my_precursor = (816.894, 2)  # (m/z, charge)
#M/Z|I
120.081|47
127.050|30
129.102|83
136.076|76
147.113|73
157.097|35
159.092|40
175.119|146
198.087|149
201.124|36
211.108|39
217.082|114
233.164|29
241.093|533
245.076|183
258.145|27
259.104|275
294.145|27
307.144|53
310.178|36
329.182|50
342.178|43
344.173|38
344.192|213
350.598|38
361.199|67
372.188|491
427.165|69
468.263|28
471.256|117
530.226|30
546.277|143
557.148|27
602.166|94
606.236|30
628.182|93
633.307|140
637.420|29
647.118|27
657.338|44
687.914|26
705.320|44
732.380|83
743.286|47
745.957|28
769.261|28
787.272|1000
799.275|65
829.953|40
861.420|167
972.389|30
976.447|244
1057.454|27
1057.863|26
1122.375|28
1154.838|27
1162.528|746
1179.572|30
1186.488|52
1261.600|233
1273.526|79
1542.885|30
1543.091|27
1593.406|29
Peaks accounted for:
y1 +R 175.119
y2 +W 361.199
y4 +GQ 546.277
y5 +S 633.307
y6 +V 732.380
y7 +E 861.420
y8 +D 976.447
y9 +W 1162.528
y10 +V 1261.600
b2 +(carb)-TN 259.104
b3 +L 372.188
b4 +V 471.256
b5 +W 657.338
y2-NH3 344.173
b2-H2O 241.093
a3 344.192
internal-DE-CO 217.082
internal-DE 245.076
internal-VWDE 530.226
Imm-W 159.092
Leading candidate: (carb)-TNLVWDEVSGQWR (secure, 99%)
Modifications: carbamylation on the N-terminus | Chemical formula: C72H105N21O23 | Calculated monoisotopic mass: 1631.7692 Da | Share of listed intensity explained: 58% | Measured neutral mass: 1631.773 Da | Order taken from the database: T1-N2, G10-Q11

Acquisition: organism=Homo sapiens. Sample conditions: clinical group: histologically normal; time: adult; material: CD4+ T cells; extract: basic reversed-phase peptide fractionation; method: basic reversed-phase fractionation, LTQ Orbitrap Elite; fraction: 08. The proteins were cleaved with trypsin. Ion dissociation was performed by HCD.